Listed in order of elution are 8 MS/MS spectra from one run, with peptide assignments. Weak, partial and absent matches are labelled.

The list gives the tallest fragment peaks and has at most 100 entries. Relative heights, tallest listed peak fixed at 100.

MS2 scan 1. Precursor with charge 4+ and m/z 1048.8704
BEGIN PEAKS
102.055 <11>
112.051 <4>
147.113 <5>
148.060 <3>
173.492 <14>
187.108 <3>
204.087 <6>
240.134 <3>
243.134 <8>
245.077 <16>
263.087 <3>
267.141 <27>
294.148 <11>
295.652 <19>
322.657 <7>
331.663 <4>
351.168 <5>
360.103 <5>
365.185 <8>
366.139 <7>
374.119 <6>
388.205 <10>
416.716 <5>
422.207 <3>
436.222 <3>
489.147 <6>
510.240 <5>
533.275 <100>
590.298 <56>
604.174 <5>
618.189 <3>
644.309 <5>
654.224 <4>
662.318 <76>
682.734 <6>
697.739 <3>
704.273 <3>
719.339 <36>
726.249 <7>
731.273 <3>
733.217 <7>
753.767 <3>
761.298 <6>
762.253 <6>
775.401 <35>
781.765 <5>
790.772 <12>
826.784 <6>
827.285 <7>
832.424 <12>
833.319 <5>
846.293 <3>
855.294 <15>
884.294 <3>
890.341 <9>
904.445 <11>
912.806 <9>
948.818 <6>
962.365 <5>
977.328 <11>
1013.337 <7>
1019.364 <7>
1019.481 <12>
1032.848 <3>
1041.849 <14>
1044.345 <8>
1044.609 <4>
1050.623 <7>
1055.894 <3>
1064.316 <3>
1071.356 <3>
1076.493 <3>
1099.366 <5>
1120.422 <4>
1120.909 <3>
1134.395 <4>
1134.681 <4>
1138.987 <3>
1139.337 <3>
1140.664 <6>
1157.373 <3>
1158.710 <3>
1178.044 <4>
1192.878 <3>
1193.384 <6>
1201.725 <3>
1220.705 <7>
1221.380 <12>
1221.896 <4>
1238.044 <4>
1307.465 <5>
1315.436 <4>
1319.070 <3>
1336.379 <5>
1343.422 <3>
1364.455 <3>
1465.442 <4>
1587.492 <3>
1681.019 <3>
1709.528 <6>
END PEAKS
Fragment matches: y_1+ (147.113), y_2+ (294.148), y_3+ (365.185), y_4+ (436.222), y_5+ (533.275), y_5++ (267.141), y_6+ (662.318), y_6++ (331.663), y_7+ (775.401), y_7++ (388.205), y_8+ (904.445), y_9++ (510.240), y_18++ (1055.894), y_19++ (1120.422), b_6+ (761.298), b_7+ (890.341), b_11+ (1364.455), b_11++ (682.734), b_12++ (726.249), b_13++ (790.772), b_14++ (855.294), b_15++ (912.806), b_16++ (977.328), b_17++ (1041.849), b_18++ (1099.366), b_22++ (1343.422), b_26++ (1587.492), b_28++ (1709.528), y_6-H2O+ (644.309), y_6-H2O++ (322.657), b_13-H2O++ (781.765), b_14-H2O++ (846.293), b_17-H2O++ (1032.848), prec-NH3++++ (1044.609), int(PAA) (240.134), int(EI) (243.134), int(ED) (245.077), int(EDD) (360.103), int(DEE) (374.119), int(EEDD) (489.147), E immonium (102.055)
Putative peptide: K(cam)EDSDEEEDDDSEEDEEDDEDEDEDEDEIEPAAM(ox)K
Chance of being right: 0.15
Could also be: KEDSDEEED(cam)DDSEEDEEDDEDEDEDEDEIEPAAM(ox)K [0.10]; KEDSDE(cam)EEDDDSEEDEEDDEDEDEDEDEIEPAAM(ox)K [0.05]; KED(cam)SDEEEDDDSEEDEEDDEDEDEDEDEIEPAAM(ox)K [0.05]
Same sequence; the site is what is uncertain.

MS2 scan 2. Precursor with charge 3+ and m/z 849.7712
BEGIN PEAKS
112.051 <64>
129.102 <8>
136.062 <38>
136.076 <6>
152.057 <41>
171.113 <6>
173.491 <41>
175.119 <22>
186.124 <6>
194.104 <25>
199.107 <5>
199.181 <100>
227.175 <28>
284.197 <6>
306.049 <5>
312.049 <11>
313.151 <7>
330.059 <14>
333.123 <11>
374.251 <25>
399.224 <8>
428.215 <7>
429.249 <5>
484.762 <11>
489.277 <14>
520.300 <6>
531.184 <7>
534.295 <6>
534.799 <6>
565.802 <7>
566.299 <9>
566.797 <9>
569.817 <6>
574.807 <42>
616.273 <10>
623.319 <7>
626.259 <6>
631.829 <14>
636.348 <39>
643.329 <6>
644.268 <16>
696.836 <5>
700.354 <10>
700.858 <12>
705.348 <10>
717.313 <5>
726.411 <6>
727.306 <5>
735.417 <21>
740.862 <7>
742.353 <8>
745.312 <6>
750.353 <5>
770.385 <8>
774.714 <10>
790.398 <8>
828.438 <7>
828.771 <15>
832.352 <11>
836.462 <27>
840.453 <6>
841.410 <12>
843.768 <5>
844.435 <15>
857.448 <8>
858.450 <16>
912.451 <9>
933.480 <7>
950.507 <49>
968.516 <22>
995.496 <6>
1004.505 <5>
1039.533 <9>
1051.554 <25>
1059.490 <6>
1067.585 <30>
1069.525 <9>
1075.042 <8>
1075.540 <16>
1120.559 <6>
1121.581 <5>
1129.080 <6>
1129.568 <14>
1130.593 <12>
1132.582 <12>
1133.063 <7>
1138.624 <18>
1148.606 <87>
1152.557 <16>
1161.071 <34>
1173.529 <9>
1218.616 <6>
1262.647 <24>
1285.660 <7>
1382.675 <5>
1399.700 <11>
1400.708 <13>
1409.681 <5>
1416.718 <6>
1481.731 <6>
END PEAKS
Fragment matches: y_1+ (175.119), y_3+ (374.251), y_4+ (489.277), y_5+ (636.348), y_6+ (735.417), y_7+ (836.462), y_8+ (950.507), y_9+ (1051.554), y_10+ (1148.606), y_10++ (574.807), y_11+ (1262.647), y_11++ (631.829), y_12+ (1409.681), y_12++ (705.348), y_13++ (740.862), y_14++ (790.398), y_18++ (1039.533), y_19++ (1075.042), y_21++ (1161.071), b_2+ (227.175), b_3+ (284.197), b_4+ (399.224), b_7+ (726.411), b_8+ (840.453), b_9+ (968.516), b_9++ (484.762), b_10+ (1067.585), b_10++ (534.295), b_11+ (1138.624), b_11++ (569.817), b_12+ (1285.660), b_12++ (643.329), b_13+ (1399.700), b_13++ (700.354), y_8-NH3+ (933.480), y_10-H2O+ (1130.593), y_10-H2O++ (565.802), y_10-NH3++ (566.299), y_11-NH3++ (623.319), y_12-NH3++ (696.836), y_13-CH4SO+ (1416.718), y_17-NH3++ (995.496), y_21-NH3++ (1152.557), b_13-NH3+ (1382.675), a_2+ (199.181), prec-CH4SO+++ (828.438), prec-H2O+++ (843.768), int(IG) (171.113), int(PT) (199.107), int(NPT) (313.151), int(AM(ox)N) (333.123), b_10++ M+1 (534.799), y_10-NH3++ M+1 (566.797), b_13++ M+1 (700.858), prec-CH4SO+++ M+1 (828.771), y_19++ M+1 (1075.540), b_13+ M+1 (1400.708)
Putative peptide: LIGDAAK(cam)NQVAM(ox)NPTNTVFDAKR
Chance of being right: 0.70

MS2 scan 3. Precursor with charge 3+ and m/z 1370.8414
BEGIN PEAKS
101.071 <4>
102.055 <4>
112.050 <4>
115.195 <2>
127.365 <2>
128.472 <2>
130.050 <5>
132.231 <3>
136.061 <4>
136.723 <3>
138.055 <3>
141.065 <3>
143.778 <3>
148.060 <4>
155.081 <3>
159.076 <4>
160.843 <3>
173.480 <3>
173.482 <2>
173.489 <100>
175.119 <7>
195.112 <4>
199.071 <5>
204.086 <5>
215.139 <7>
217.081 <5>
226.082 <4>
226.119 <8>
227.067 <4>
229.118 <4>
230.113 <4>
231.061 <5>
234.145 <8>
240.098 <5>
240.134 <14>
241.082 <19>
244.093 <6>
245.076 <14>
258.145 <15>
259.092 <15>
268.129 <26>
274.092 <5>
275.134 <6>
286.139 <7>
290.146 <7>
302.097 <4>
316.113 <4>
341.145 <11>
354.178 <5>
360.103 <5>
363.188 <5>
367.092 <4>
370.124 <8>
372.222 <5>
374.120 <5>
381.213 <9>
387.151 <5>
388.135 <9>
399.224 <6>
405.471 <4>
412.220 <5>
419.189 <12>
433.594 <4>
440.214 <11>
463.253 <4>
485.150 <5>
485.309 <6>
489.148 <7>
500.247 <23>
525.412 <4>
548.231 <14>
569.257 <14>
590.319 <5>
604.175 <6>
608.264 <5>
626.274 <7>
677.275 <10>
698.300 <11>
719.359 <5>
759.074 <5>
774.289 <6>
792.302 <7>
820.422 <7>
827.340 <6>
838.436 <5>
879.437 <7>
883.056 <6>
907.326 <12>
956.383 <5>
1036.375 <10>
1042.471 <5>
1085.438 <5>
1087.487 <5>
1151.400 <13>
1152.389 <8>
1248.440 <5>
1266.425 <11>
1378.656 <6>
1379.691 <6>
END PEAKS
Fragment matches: y_1+ (175.119), y_2+ (290.146), y_3+ (419.189), y_4+ (548.231), y_5+ (677.275), y_6+ (792.302), y_7+ (907.326), y_8+ (1036.375), y_9+ (1151.400), y_10+ (1266.425), b_2+ (286.139), b_3+ (399.224), b_7+ (838.436), y_6-H2O+ (774.289), b_2-H2O+ (268.129), b_3-H2O+ (381.213), b_7-H2O+ (820.422), a_1+ (159.076), a_2+ (258.145), int(PDQ) (341.145), int(DED) (360.103), int(EEE-H2O) (370.124), int(EED) (374.120), int(QEE) (387.151), int(EEE) (388.135), int(PDQV) (440.214), int(EDED) (489.148), int(PDQVE) (569.257), int(PDQVEE) (698.300), Q immonium (101.071), E immonium (102.055)
Putative peptide: (cam)-EVLPDQVEEEEENDDQEEEEEDEDDEDDEEEDR
Chance of being right: 0.30
Could also be: E(cam)VLPDQVEEEEENDDQEEEEEDEDDEDDEEEDR [0.05]
Same sequence; the site is what is uncertain.

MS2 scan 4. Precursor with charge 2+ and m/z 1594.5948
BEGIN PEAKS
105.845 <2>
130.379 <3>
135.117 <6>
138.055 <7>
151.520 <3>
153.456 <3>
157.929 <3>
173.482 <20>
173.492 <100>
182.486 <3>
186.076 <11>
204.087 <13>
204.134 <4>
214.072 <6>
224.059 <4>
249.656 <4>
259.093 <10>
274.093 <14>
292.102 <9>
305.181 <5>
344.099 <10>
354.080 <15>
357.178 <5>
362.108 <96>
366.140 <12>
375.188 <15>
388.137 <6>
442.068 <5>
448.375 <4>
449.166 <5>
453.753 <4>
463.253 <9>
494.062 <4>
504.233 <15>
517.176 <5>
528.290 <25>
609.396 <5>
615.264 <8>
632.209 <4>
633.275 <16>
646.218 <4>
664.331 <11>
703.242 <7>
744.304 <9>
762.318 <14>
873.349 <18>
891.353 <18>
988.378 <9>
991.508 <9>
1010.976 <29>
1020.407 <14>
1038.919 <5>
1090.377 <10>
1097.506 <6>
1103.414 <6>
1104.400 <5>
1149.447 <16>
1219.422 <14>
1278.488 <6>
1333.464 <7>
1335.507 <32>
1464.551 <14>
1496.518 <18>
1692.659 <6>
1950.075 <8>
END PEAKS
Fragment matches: y_4+ (375.188), y_5+ (504.233), y_6+ (633.275), y_7+ (762.318), y_8+ (891.353), y_9+ (1020.407), y_10+ (1149.447), y_11+ (1278.488), y_12+ (1335.507), y_13+ (1464.551), y_15+ (1692.659), b_2+ (259.093), b_5+ (615.264), b_6+ (744.304), b_7+ (873.349), b_8+ (988.378), b_9+ (1103.414), b_11+ (1333.464), b_12+ (1496.518), y_4-H2O+ (357.178), int(EEE) (388.137), int(EEEE) (517.176)
Putative peptide: EEIQDEEDDDDYVEEGEEEEEEEEGGL
Chance of being right: 0.99

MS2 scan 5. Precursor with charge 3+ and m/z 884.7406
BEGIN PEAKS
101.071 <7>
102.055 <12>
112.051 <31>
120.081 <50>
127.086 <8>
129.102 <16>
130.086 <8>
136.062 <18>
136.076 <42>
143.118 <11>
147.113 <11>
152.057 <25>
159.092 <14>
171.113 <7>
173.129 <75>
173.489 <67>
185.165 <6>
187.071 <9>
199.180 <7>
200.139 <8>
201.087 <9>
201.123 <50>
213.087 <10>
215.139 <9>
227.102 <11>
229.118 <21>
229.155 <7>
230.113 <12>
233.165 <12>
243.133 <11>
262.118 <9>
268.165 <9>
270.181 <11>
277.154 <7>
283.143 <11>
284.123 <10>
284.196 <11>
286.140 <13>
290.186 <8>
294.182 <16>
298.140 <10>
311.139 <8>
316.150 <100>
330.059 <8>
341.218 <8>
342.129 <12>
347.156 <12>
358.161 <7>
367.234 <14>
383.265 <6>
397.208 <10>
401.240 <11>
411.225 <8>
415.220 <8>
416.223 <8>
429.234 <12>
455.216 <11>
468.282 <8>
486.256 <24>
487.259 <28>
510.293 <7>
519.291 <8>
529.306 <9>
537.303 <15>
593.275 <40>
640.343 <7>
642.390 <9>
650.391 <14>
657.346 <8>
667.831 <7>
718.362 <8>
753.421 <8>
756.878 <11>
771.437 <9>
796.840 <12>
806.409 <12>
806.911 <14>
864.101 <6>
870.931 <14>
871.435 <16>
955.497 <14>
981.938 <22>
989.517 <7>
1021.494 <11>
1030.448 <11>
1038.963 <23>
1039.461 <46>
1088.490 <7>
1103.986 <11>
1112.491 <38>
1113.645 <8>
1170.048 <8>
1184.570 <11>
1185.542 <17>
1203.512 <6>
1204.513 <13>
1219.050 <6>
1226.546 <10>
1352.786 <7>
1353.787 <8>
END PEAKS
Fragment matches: y_1+ (147.113), y_2+ (294.182), y_7+ (955.497), y_9+ (1184.570), y_12++ (756.878), y_13++ (806.409), y_14++ (870.931), y_15++ (981.938), y_16++ (1038.963), y_17++ (1112.491), y_19++ (1226.546), b_2+ (201.123), b_3+ (316.150), b_4+ (429.234), y_1-H2O+ (129.102), y_1-NH3+ (130.086), y_2-NH3+ (277.154), y_16-NH3++ (1030.448), y_17-NH3++ (1103.986), b_3-H2O+ (298.140), b_4-H2O+ (411.225), a_2+ (173.129), a_4+ (401.240), E immonium (102.055), F immonium (120.081), Y immonium (136.076), y_13++ M+1 (806.911), y_14++ M+1 (871.435), y_16++ M+1 (1039.461)
Putative peptide: SLDLFNC(cys)EVTNLNDYRENVFK
Chance of being right: 0.90

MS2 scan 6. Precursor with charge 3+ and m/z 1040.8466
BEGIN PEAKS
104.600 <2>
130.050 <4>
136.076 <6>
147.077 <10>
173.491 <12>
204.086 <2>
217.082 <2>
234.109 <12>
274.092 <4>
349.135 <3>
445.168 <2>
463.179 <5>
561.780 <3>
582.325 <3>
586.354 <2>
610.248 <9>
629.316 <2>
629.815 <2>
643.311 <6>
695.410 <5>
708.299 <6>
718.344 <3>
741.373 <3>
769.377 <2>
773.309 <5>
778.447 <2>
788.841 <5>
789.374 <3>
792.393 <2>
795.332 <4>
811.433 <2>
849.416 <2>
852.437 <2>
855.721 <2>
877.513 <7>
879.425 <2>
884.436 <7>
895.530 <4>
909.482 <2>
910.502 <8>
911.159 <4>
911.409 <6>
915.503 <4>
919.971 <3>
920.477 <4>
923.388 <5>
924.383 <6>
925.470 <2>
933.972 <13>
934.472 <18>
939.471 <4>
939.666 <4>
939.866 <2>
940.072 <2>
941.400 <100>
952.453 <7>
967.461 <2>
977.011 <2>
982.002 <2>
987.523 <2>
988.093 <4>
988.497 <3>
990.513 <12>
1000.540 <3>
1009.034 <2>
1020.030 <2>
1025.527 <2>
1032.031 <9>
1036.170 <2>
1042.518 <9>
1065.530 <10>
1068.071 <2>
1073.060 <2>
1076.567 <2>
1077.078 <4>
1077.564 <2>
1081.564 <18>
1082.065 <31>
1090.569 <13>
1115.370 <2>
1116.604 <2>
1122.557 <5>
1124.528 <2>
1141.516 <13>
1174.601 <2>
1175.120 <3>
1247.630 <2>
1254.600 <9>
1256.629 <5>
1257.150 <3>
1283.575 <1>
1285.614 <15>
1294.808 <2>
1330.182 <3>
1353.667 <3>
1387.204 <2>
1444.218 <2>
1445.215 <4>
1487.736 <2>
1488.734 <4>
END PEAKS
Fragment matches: y_1+ (147.077), y_2+ (234.109), y_3+ (349.135), y_4+ (463.179), y_5+ (610.248), y_6+ (773.309), y_8+ (941.400), y_10+ (1141.516), y_11+ (1254.600), y_12+ (1353.667), b_6+ (718.344), b_8+ (952.453), b_9+ (1065.530), b_10+ (1122.557), b_10++ (561.780), b_11+ (1285.614), b_11++ (643.311), b_13++ (741.373), b_16++ (884.436), b_17++ (933.972), b_18++ (990.513), b_20++ (1090.569), b_26++ (1444.218), b_27++ (1487.736), y_1-NH3+ (130.050), y_2-NH3+ (217.082), y_4-H2O+ (445.168), y_8-H2O+ (923.388), y_8-NH3+ (924.383), b_18-NH3++ (982.002), b_19-H2O++ (1032.031), b_20-H2O++ (1081.564), b_20-NH3++ (1082.065), b_23-NH3++ (1247.630), int(PVTNAV) (582.325), int(PAYFND) (708.299), Y immonium (136.076), b_17++ M+1 (934.472)
Putative peptide: M(ox)KEIAEAYLGYPVTNAVITVPAYFNDSQ
Chance of being right: 0.99

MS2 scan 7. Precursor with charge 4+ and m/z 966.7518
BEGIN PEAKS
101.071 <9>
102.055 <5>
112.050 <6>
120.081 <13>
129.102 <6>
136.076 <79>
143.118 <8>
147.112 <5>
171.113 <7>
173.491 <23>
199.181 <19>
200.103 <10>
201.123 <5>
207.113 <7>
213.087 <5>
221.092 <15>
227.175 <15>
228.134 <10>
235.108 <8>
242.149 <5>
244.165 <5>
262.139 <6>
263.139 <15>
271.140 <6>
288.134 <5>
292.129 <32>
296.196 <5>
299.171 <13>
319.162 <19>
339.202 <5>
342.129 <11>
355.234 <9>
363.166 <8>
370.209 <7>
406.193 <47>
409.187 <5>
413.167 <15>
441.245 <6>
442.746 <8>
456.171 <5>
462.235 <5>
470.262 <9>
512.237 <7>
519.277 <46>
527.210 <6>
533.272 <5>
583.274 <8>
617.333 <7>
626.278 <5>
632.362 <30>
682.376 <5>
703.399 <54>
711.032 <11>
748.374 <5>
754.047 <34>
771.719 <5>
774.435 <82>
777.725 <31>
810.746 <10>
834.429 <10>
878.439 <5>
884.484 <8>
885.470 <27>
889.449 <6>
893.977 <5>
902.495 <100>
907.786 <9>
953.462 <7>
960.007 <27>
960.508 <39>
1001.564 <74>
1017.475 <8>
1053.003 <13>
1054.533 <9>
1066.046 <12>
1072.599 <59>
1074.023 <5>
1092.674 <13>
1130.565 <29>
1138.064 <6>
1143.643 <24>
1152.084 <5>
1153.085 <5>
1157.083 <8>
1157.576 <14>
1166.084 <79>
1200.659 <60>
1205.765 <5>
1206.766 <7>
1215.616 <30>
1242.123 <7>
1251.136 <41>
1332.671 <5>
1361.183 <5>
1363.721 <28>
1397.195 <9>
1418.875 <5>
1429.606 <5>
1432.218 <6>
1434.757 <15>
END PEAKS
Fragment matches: y_1+ (147.112), y_2+ (262.139), y_3+ (319.162), y_4+ (406.193), y_5+ (519.277), y_6+ (632.362), y_7+ (703.399), y_8+ (774.435), y_9+ (902.495), y_10+ (1001.564), y_11+ (1072.599), y_12+ (1143.643), y_13+ (1200.659), y_14+ (1363.721), y_15+ (1434.757), b_2+ (227.175), b_3+ (355.234), b_4+ (470.262), b_5+ (617.333), b_7+ (878.439), b_16++ (960.007), b_18++ (1066.046), b_18+++ (711.032), b_19++ (1130.565), b_19+++ (754.047), b_20++ (1166.084), b_20+++ (777.725), b_21++ (1215.616), b_21+++ (810.746), b_22++ (1251.136), b_22+++ (834.429), b_23++ (1332.671), b_24++ (1361.183), b_24+++ (907.786), b_26++ (1432.218), b_29+++ (1054.533), y_1-H2O+ (129.102), y_9-H2O+ (884.484), y_9-NH3+ (885.470), y_9-H2O++ (442.746), b_15-H2O++ (893.977), b_20-H2O++ (1157.083), b_20-NH3++ (1157.576), b_22-H2O++ (1242.123), a_2+ (199.181), int(AV-CO) (143.118), int(AV) (171.113), int(QA) (200.103), int(SI) (201.123), int(AY-CO) (207.113), int(PD) (213.087), int(YG) (221.092), int(LN) (228.134), int(AY) (235.108), int(LQ) (242.149), int(QAA) (271.140), int(AYG) (292.129), int(AVQ) (299.171), int(PDE) (342.129), int(AYGA) (363.166), int(AAVQ) (370.209), int(FFN) (409.187), int(PDEA) (413.167), int(NPDE) (456.171), int(PDEAV) (512.237), int(PDEAVA) (583.274), Q immonium (101.071), E immonium (102.055), F immonium (120.081), Y immonium (136.076), b_16++ M+1 (960.508)
Putative peptide: LLQDFFNGK(cam)ELNKSINPDEAVAYGAAVQAAILSGDK
Chance of being right: 0.30
Could also be: LLQDFFNGKELNK(cam)SINPDEAVAYGAAVQAAILSGDK [0.25]
Same sequence; the site is what is uncertain.

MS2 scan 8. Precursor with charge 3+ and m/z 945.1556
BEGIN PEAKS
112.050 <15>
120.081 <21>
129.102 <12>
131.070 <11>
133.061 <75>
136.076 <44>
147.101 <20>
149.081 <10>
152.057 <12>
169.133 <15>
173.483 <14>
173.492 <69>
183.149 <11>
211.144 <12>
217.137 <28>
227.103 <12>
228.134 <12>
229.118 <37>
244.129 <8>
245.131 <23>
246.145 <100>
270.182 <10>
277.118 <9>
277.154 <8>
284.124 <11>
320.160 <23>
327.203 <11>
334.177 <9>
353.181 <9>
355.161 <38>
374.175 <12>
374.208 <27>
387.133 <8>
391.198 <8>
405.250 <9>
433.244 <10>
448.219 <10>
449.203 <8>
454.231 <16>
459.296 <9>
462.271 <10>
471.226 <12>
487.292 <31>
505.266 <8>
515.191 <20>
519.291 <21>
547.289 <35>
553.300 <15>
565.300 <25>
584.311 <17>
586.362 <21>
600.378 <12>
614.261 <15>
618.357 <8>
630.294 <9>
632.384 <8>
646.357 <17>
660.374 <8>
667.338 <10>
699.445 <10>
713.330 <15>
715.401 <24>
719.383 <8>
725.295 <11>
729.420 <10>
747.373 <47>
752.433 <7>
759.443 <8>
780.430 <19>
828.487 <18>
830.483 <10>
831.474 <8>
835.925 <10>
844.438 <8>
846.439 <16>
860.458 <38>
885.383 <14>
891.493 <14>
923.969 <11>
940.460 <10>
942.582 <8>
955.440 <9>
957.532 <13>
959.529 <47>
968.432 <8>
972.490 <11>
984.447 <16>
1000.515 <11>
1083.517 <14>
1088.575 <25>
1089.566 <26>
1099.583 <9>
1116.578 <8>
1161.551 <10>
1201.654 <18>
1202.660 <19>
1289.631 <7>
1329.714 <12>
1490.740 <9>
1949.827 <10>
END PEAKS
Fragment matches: y_1+ (133.061), y_2+ (246.145), y_5+ (565.300), y_9+ (891.493), b_2+ (245.131), b_3+ (374.175), b_4+ (471.226), b_5+ (584.311), b_6+ (747.373), b_7+ (860.458), b_8+ (959.529), b_9+ (1088.575), b_10+ (1201.654), b_11+ (1329.714), y_2-H2O+ (228.134), y_2-NH3+ (229.118), y_3-H2O+ (327.203), a_2+ (217.137), a_6+ (719.383), int(GVL) (270.182), int(YGV) (320.160), int(GIY) (334.177), int(PEQ) (355.161), int(PIY) (374.208), int(C(cam)PE) (387.133), int(GGIY) (391.198), int(IYGV) (433.244), int(PEQV) (454.231), int(PIYL) (487.292), int(YLVE) (505.266), int(QC(cam)PE) (515.191), int(PEQVV) (553.300), int(PIYLV) (586.362), int(PIYLVE) (715.401), Y immonium (136.076), b_10+ M+1 (1202.660)
Putative peptide: LMEPIYLVEIQC(cam)PEQVVGGIYGVLN
Chance of being right: 0.99

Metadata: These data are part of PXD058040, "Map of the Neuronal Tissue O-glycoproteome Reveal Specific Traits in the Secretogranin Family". The sample was taken from Homo sapiens. The study maps GalNAc-type O-glycosylation and glycosaminoglycan (GAG) attachment sites on neuronal proteins. These runs analyse GAG-glycopeptides from the secretome of wild-type SH-SY5Y neuroblastoma cells, used to identify GAG attachment sites, for example on Chromogranin A. Conditions of this sample: strain: SH-SY5Y; material: conditioned culture medium (secretome); genotype: wild type; medium: serum-free RPMI. Protease for the digest: trypsin. Fragment spectra were generated by HCD and measured on Orbitrap Fusion.